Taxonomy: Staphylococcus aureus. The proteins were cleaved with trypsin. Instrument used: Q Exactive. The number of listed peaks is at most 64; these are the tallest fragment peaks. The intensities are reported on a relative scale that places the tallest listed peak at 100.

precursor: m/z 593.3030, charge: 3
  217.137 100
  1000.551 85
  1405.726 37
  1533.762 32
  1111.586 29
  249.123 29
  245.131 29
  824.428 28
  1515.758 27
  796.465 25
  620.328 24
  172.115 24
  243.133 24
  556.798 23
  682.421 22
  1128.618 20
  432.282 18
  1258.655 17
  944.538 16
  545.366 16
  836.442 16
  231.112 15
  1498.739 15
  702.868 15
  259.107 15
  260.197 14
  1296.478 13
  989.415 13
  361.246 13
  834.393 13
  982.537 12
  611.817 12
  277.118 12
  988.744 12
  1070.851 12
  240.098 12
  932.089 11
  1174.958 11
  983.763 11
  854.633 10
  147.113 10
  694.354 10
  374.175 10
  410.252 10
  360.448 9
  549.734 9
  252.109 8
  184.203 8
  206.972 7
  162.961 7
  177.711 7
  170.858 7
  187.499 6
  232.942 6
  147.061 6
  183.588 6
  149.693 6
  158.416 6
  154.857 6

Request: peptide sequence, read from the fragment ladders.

The precursor ion (m/z 593.3030, charge 3+) has a neutral mass of 1776.887 Da.

y series | from C-terminus | start H2O + H+ (19.018):
y1 147.113: +128.095 = K
y2 260.197: +113.084 = L/I
y3 361.246: +101.049 = T
y4 432.282: +71.036 = A
y5 545.366: +113.084 = L/I
y6 682.421: +137.055 = H
y7 796.465: +114.044 = N
y9 1000.551: +204.086 = perhaps F + G (order unknown)
y10 1128.618: +128.067 = Q
y? 1533.762: +405.144 = a gap (residues unknown)
Spacing between the final y ion and MH+: 244.13 = perhaps F + P, or L/I + M (order unknown)

The b series goes from the N-terminus, and its starting value is a proton (1.007):
b2 245.131: +244.124 = perhaps F + P, or L/I + M (order unknown)
b3 374.175: +129.044 = E

Given the precursor mass, the b ion at 374.175 and the y ion at 1128.618 break bonds that are 276.11 apart: perhaps E + F (order unknown)

Together the steps give {244.124}E{276.11}Q{204.086}NHLATLK, with each open stretch written as its mass. L = Leu or Ile.

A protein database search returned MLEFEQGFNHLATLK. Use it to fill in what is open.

244.124 Da is ML, whose residues add up to 244.125.
276.11 Da is FE, whose residues add up to 276.111.
204.086 Da is GF, whose residues add up to 204.090.
Peptide mass: 1776.887 Da (calculated).

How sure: secure, 99%
Assignments: [(147.113, "y1+"), (260.197, "y2+"), (361.246, "y3+"), (432.282, "y4+"), (545.366, "y5+"), (682.421, "y6+"), (796.465, "y7+"), (1000.551, "y9+"), (1128.618, "y10+"), (702.868, "y12++"), (1533.762, "y13+"), (245.131, "b2+"), (374.175, "b3+"), (982.537, "y9-H2O+"), (1111.586, "y10-NH3+"), (620.328, "y11-H2O++"), (694.354, "y12-NH3++"), (1515.758, "y13-H2O+"), (217.137, "a2+"), (243.133, "internal LE"), (249.123, "internal EF-CO"), (252.109, "internal NH"), (259.107, "internal EF-H2O"), (277.118, "internal EF")]